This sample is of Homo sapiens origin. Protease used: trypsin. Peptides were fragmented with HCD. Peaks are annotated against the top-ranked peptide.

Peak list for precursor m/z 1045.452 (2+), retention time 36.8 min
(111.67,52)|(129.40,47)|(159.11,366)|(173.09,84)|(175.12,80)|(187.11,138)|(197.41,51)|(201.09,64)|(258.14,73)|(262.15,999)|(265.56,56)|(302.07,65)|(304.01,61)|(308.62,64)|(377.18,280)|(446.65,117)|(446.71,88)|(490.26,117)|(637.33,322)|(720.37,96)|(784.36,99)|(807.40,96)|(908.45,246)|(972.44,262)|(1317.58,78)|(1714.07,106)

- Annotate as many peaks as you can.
  175.12: y1 +R
262.15: y2 +S
377.18: y3 +D
490.26: y4 +L
637.33: y5 +F
784.36: y6 +M[Oxidation]
972.44: y8 +TS
187.11: b2 +SV
258.14: b3 +A
720.37: y6-CH4SO
807.40: y7-CH4SO
908.45: y8-CH4SO
159.11: a2
173.09: AE-CO internal
201.09: AE internal

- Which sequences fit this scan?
  SVAENGDTDTQTSM[Oxidation]FLDSR
Match probability: 0.99

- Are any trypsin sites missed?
  Zero.

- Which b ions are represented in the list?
  b2 and b3.

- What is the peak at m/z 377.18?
  Peak at m/z 377.18, assigned y3: the last 3 residues (DSR), charge 1+.